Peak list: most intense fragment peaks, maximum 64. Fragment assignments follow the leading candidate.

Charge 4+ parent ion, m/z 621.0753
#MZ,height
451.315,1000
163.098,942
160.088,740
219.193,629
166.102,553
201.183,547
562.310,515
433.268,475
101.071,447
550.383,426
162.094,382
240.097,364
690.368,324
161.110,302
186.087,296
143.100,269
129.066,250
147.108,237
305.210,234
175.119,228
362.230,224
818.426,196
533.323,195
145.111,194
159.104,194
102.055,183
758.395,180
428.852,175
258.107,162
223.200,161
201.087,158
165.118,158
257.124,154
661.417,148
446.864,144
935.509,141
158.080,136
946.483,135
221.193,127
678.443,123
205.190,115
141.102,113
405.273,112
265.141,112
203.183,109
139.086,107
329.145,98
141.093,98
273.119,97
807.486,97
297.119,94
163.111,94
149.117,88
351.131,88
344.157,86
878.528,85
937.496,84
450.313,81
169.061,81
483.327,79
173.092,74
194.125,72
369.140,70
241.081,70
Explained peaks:
imm. Q: 101.07
imm. E: 102.06
GQA internal: 257.12
SGQ internal: 273.12
cleaved tag: 305.21
AEQ internal: 329.15
ASGQ internal: 344.16
b1+: 362.23
a2+: 405.27
b2+: 433.27
y1+: 451.32
y2+: 550.38
b3+: 562.31
y3-NH3+: 661.42
y3+: 678.44
b4+: 690.37
y4+: 807.49
b5+: 818.43
y5+: 878.53
b6+: 946.48
Top candidate: [iTRAQ8plex]-GAEQQQGQEASGQAEQVK[iTRAQ8plex] - near certain, 99%
PTMs: an iTRAQ 8-plex tag on the N-terminus and an iTRAQ 8-plex tag on K18
Elemental formula: C88[13C]14H169N31[15N]2O38
Precursor error: +0.2 ppm
Bond coverage: 11 of 17
Protein's organism: Acanthochromis polyacanthus
Residues whose order the peaks leave open: G7-Q13

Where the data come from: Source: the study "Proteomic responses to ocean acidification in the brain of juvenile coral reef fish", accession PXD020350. Sample origin: Acanthochromis polyacanthus. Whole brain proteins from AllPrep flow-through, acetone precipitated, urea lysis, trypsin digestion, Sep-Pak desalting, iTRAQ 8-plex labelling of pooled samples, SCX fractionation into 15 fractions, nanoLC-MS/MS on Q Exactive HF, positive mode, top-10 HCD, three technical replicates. The sample: material: whole brain; time: juvenile, 5 weeks old; extract: protein, tryptic peptides, SCX fractionated; mixed channels: control and elevated CO2 (short-term, long-term, inter-generational) for sensitive and tolerant parental phenotypes. The proteins underwent trypsin digestion. MS instrument: Q Exactive HF.